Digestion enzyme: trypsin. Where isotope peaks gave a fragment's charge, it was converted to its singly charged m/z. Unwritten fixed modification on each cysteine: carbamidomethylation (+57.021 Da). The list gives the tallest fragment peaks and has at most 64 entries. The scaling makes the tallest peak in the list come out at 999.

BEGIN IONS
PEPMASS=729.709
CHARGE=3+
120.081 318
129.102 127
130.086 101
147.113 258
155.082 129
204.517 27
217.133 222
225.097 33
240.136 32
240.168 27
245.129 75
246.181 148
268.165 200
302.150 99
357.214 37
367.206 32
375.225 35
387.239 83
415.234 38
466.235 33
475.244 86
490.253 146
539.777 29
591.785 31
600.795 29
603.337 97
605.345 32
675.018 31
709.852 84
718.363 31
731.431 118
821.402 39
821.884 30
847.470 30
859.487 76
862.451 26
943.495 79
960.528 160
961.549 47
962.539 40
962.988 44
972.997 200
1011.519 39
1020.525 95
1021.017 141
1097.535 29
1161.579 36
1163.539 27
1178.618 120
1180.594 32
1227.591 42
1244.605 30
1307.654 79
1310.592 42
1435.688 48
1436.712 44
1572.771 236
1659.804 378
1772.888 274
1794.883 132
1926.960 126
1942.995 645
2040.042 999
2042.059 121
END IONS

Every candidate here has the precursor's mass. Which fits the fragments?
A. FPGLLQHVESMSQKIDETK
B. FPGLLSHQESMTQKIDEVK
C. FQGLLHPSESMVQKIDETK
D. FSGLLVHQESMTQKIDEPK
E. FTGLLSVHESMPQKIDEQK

Pick B, FPGLLSHQESMTQKIDEVK.

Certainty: firm, 99%
Assigned peaks: 147.113: y1 +K; 246.181: y2 +V; 375.225: y3 +E; 490.253: y4 +D; 603.337: y5 +I; 731.431: y6 +K; 859.487: y7 +Q; 960.528: y8 +T; 1178.618: y10 +SM; 1307.654: y11 +E; 718.363: y12^2+ +Q; 1572.771: y13 +H; 1659.804: y14 +S; 1772.888: y15 +L; 943.495: y16^2+ +L; 1942.995: y17 +G; 2040.042: y18 +P; 1020.525: y18^2+; 245.129: b2 +FP; 302.150: b3 +G; 415.234: b4 +L; 1227.591: b11; 1021.017: b18^2+; 129.102: y1-18; 130.086: y1-17; 357.214: y3-18; 1161.579: y10-17; 709.852: y12-17^2+; 821.402: y14-18^2+; 821.884: y14-17^2+; 962.988: y17-18^2+; 1011.519: y18-18^2+; 862.451: b8-18; 539.777: b10-18^2+; 1794.883: b16-18; 217.133: a2; 387.239: a4; 155.082: int. PG; 225.097: int. SH; 268.165: int. PGL; 605.345: int. PGLLSH; 120.081: immonium F